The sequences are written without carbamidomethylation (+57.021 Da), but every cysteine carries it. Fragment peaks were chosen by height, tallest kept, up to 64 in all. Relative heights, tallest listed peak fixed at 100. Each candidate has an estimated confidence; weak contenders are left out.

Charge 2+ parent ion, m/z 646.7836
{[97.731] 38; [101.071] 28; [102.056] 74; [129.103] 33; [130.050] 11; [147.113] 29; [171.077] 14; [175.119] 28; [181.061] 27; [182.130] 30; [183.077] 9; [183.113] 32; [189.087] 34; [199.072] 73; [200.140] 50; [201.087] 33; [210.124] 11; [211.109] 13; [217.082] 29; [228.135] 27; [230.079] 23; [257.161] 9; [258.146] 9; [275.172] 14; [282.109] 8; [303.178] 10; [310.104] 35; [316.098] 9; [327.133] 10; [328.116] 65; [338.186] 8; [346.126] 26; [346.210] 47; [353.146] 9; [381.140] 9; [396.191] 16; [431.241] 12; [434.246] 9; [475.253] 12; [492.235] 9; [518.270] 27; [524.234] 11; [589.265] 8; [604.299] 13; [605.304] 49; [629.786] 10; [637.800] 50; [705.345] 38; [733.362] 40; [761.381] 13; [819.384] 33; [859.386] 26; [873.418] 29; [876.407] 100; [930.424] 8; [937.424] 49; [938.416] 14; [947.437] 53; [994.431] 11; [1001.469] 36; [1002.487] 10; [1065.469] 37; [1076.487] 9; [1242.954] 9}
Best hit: ESEAGNTEEAQK
Confidence in the match: almost certain, 99%
Could also be: none
Modifications: none
Calculated monoisotopic mass: 1291.5528 Da
Precursor error: -0.1 ppm
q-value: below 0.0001
Species: Mus musculus
Observed mass: 1291.553 Da
Peak assignments:
ion	m/z
imm. Q	101.07
a1	102.06
y1-H2O	129.10
y1	147.11
EA-H2O internal	183.08
a2	189.09
b2-H2O	199.07
EA internal	201.09
b2	217.08
y2-H2O	257.16
y2-NH3	258.15
y2	275.17
b3-H2O	328.12
b3	346.13
y3	346.21
y4	475.25
y5	604.30
y6	705.35
y7	819.38
y8-NH3	859.39
y8	876.41
y9-NH3	930.42
y9	947.44
y10	1076.49
Looks chimeric with: QVQGM(ox)QSSQQR/2 at m/z 646.80, with y1 175.12, b2 228.14, y2 303.18, y3 431.24, y4 518.27, y5 605.30, y6 733.36, y8 937.42

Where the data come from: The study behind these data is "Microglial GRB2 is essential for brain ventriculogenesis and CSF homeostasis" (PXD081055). The sample material stems from Mus musculus. Experimental condition: material: whole brain; genotype: wild type (Grb2 fl/fl control). Protease used: trypsin. Instrument and fragmentation method: Q Exactive Plus, HCD.